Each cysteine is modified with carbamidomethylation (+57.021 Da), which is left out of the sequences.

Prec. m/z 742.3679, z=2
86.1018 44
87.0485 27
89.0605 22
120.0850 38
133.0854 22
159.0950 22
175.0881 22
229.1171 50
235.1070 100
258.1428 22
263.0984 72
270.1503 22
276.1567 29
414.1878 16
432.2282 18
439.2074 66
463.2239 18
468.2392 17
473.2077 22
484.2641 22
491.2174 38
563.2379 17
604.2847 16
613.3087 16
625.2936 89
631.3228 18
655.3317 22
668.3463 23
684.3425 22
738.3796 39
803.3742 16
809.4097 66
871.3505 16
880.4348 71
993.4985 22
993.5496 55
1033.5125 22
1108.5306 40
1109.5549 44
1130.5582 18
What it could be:
* DFIDLAALWYEK: high, 99%
PTMs: none
Molecular formula: C72H102N14O20
Theoretical neutral mass: 1482.7395 Da
Cleavages seen: 6 of 11
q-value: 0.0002
Protein: Chorismate dehydratase (mqnA, A0A1Q9J9N7)
Residues: 127-138
Observed mass: 1482.721 Da
Stretches of unproven order: D1-F2, I3-D4, L5-A6, W9-Y10, E11-K12
Ions assigned:
ion	m/z
y(2)	276.1567
y(4)	625.2936
y(5)	738.3796
y(6)	809.4097
y(8)	993.5496
b(2)	263.0984
b(4)	491.2174
y(2)-H2O	258.1428
b(4)-H2O	473.2077
a(2)	235.1070

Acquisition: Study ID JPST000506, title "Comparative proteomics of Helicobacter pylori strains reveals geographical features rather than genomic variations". Digested with trypsin.